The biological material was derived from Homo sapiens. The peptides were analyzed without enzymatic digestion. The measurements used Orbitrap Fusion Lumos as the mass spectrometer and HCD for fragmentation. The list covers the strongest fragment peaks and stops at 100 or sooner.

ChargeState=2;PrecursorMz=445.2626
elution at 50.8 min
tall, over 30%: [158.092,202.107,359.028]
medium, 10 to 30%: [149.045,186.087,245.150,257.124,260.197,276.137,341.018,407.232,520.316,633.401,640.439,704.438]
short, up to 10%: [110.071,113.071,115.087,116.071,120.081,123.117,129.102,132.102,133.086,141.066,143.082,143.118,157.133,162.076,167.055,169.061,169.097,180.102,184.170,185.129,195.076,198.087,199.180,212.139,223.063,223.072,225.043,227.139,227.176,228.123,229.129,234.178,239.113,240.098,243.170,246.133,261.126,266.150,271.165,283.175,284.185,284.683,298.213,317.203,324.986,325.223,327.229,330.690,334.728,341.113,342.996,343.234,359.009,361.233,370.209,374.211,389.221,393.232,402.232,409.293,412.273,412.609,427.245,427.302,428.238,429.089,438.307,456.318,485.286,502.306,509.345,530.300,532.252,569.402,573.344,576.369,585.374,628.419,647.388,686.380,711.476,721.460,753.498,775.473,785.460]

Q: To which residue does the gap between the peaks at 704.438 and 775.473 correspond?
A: The residue matching the gap of 71.035 is alanine (A), residue mass 71.037.

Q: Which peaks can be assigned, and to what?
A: 132.102 y1 +I, 260.197 y2 +K, 407.232 y3 +M[Oxidation], 520.316 y4 +I, 633.401 y5 +I, 317.203 y5^2, 704.438 y6 +A, 775.473 y7 +A, 186.087 b2 +NA, 257.124 b3 +A, 370.209 b4 +I, 243.170 y2-17, 343.234 y3-64, 389.221 y3-18, 456.318 y4-64, 502.306 y4-18, 569.402 y5-64, 640.439 y6-64, 711.476 y7-64, 169.061 b2-17, 239.113 b3-18, 240.098 b3-17, 158.092 a2, 229.129 a3, 298.213 internal-AII, 374.211 internal-IIM[Oxidation]

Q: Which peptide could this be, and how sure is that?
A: NAAIIM[Oxidation]KI
Certainty: firm
Other candidates: none

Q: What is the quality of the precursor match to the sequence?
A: Error +0.4 ppm vs. calculated m/z 445.2624.

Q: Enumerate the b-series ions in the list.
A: b2, b3 and b4.

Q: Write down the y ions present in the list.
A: y1, y2, y3, y4, y5, y6 and y7.